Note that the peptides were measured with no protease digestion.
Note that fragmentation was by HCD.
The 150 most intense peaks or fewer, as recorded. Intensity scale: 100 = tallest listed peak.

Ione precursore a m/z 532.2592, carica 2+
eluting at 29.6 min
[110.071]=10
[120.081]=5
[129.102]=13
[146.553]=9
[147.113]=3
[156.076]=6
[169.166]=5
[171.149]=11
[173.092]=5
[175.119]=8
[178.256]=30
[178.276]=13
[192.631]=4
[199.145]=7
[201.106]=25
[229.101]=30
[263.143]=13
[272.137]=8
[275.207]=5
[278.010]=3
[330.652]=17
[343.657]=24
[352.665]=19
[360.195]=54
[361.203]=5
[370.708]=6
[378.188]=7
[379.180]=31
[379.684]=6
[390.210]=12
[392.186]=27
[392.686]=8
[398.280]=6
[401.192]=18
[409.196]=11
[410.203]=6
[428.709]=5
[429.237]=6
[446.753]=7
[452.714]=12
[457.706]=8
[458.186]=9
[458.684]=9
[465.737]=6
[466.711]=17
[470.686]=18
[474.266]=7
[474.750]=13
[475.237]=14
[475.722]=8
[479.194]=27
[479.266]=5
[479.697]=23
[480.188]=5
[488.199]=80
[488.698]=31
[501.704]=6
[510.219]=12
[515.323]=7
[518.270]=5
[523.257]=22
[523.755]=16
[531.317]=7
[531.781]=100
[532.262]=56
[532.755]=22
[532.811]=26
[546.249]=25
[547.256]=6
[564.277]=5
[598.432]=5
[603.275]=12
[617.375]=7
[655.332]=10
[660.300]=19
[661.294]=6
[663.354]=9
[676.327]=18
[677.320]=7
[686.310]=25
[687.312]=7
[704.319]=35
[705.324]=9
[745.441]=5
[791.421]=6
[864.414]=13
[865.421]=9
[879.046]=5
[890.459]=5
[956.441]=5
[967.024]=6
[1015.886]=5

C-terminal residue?
L/I, that is, leucine or isoleucine.

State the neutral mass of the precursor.
Neutral mass: 1062.504 Da; formula: (m/z − 1.00728) × 2.

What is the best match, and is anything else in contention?
DRHHGTPML
Confidence in the match: 99%
Alternative assignments: -

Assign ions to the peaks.
532.262 (precursor^2+), 360.195 (y(3)), 704.319 (b(6)), 392.186 (b(7)-H2O^2+), 686.310 (b(6)-H2O), 546.249 (b(4)), 343.657 (b(6)-H2O^2+), 523.257 (precursor-H2O^2+), 352.665 (b(6)^2+), 401.192 (b(7)^2+), 676.327 (a(6)), 466.711 (b(8)^2+), 523.755 (precursor-H2O^2+ isotope), 263.143 (y(2)), 474.750 (y(8)^2+), 603.275 (b(5)), 409.196 (b(3)), 110.071 (H immonium), 655.332 (y(6)), 705.324 (b(6) isotope), 392.686 (b(7)-H2O^2+ isotope), 457.706 (b(8)-H2O^2+), 272.137 (b(2)), 687.312 (b(6)-H2O isotope), 410.203 (b(3) isotope), 465.737 (y(8)-H2O^2+), 547.256 (b(4) isotope), 518.270 (y(5))

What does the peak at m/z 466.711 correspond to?
What appears at m/z 466.711 is b(8)^2+, namely the first 8 residues (DRHHGTPM), charge 2+.

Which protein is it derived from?
Adipose-secreted signaling protein (ADISSP, Q9GZN8), residues 142 to 150.